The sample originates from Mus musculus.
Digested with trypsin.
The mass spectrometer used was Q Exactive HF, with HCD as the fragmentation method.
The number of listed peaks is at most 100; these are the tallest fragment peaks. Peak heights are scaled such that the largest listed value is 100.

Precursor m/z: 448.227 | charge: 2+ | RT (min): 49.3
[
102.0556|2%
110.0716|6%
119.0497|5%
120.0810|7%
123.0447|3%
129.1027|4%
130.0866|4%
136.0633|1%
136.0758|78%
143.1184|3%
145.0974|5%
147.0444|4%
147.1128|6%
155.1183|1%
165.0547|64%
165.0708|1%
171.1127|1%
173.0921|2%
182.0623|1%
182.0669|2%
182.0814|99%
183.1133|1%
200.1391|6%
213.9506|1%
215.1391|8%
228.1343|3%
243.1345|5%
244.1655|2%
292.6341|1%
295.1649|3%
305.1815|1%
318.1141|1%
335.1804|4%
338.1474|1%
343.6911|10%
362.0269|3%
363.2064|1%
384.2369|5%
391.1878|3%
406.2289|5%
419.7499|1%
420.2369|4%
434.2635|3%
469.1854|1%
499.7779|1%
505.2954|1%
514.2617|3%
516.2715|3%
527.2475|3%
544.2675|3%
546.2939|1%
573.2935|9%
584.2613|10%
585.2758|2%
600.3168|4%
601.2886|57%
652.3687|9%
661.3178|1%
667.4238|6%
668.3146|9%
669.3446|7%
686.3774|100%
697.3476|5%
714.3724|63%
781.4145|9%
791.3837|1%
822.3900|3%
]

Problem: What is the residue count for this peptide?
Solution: Length: 8 residues.

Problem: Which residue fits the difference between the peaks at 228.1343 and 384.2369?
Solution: The gap amounts to 156.1026; the matching residue is arginine (R) at residue mass 156.1011.

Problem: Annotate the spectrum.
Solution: 182.0814 y1 +Y; 295.1649 y2 +L; 668.3146 y6; 228.1343 b2 +NL; 384.2369 b3 +R; 544.2675 b5 +GC; 601.2886 b6 +G; 714.3724 b7 +L; 584.2613 b6-NH3; 292.6341 b6-NH3 2+; 697.3476 b7-NH3; 200.1391 a2; 516.2715 a5; 573.2935 a6; 686.3774 a7; 143.1184 internal GL-CO; 171.1127 internal GL; 136.0758 imm Y

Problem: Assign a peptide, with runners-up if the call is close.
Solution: {"NLRGCGLY": 0.99}